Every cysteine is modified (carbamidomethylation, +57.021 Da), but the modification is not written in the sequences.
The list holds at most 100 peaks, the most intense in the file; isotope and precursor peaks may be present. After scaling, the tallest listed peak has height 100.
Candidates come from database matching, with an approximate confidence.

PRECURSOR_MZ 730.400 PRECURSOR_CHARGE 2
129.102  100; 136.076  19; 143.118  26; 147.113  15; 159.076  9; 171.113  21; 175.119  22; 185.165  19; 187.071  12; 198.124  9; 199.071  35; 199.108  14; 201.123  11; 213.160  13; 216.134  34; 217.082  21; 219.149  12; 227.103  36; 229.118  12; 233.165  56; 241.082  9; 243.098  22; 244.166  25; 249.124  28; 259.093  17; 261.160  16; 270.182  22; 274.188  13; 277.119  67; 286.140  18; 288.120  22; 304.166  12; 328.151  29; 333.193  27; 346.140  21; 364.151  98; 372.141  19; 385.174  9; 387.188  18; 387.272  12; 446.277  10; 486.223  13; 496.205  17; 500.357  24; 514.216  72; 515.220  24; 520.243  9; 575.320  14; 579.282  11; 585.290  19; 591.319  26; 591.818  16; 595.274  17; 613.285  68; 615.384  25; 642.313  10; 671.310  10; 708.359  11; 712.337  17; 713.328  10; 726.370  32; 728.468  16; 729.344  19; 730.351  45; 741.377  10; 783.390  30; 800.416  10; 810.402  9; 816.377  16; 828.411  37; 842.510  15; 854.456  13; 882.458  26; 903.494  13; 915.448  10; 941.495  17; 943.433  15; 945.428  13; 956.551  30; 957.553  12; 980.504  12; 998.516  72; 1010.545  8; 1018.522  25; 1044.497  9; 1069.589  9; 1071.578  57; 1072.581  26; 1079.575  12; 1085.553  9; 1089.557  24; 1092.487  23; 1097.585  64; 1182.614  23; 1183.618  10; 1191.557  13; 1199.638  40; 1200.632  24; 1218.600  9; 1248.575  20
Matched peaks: 175.12 = y1 +R, 274.19 = y2 +V, 387.27 = y3 +L, 500.36 = y4 +L, 615.38 = y5 +D, 728.47 = y6 +L, 842.51 = y7 +N, 956.55 = y8 +N, 1071.58 = y9 +D, 1199.64 = y10 +Q, 261.16 = b2 +FL, 1182.61 = y10-NH3, 591.32 = y10-H2O(2+), 233.17 = a2, 591.82 = y10-H2O(2+) 13C, 957.55 = y8 13C, 1072.58 = y9 13C, 1183.62 = y10-NH3 13C, 1200.63 = y10 13C
Top hit: FLQDNNLDLLVR
Probability: 99%
Modified residues: none | Calculated monoisotopic mass: 1458.7831 Da | Bonds covered: 10 of 11 | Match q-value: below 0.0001

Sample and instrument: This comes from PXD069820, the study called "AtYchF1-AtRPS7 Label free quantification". The origin of the sample is Arabidopsis thaliana. The sample: material: whole seedlings; time: 11 days old. Protease: trypsin. Acquired on Orbitrap Fusion Lumos with HCD.